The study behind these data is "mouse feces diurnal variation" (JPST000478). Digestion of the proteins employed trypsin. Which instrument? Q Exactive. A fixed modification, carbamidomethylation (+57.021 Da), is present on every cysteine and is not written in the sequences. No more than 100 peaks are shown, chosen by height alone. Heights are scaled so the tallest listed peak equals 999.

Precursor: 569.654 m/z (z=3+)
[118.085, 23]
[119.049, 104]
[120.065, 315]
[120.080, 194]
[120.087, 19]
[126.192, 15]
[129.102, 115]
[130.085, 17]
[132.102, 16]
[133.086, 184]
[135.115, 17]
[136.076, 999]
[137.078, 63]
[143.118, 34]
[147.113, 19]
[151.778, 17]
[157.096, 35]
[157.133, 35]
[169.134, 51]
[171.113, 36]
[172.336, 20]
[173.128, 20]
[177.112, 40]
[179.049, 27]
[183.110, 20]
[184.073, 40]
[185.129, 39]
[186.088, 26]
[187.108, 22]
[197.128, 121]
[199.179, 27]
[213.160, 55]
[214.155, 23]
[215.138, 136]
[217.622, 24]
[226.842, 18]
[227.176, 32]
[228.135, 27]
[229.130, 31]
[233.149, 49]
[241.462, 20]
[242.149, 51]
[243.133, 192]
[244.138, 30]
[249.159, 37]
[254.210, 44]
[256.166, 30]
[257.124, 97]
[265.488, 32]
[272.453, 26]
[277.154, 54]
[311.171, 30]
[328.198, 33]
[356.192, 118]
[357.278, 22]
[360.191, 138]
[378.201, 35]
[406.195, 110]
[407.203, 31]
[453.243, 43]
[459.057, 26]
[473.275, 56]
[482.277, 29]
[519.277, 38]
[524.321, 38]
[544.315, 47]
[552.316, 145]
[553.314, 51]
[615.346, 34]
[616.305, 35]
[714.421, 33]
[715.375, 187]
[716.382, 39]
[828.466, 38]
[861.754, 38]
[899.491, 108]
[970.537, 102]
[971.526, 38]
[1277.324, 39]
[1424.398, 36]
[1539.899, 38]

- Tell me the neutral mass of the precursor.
  Subtract 1.00728 from the m/z and multiply the result by 3: 1705.940 Da.

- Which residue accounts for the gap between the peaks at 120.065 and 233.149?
  A residue mass of 113.084, that of leucine or isoleucine (L/I), matches the observed gap of 113.084.

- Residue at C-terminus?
  Residue: threonine (T).

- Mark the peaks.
  y1+ at 120.07, a2+ at 129.10, imm(Y) at 136.08, imm(Y) M+1 at 137.08, int(AV-CO) at 143.12, b2+ at 157.10, int(LA-CO) at 157.13, int(PV-CO) at 169.13, int(AV) at 171.11, int(LA) at 185.13, int(GAG) at 186.09, int(PV) at 197.13, int(VL) at 213.16, y2-H2O+ at 215.14, b3+ at 228.14, y2+ at 233.15, int(AAV) at 242.15, int(LE) at 243.13, int(LE) M+1 at 244.14, int(YL-CO) at 249.16, int(LAA) at 256.17, int(GAGA) at 257.12, int(YL) at 277.15, a5+ at 328.20, b5+ at 356.19, int(PVY) at 360.19, y3-H2O+ at 378.20, int(LEY) at 406.20, b6+ at 453.24, int(PVYL) at 473.28, int(LEYL) at 519.28, a7+ at 524.32, int(PVYLA) at 544.32, b7+ at 552.32, b7+ M+1 at 553.31, int(PVYLAA) at 615.35, b8+ at 715.38, b8+ M+1 at 716.38, b9+ at 828.47, b10+ at 899.49, b11+ at 970.54

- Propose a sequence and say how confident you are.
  {"VGAGAPVYLAAVLEYLT": "very strong, 99%"}

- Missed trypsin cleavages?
  No, none.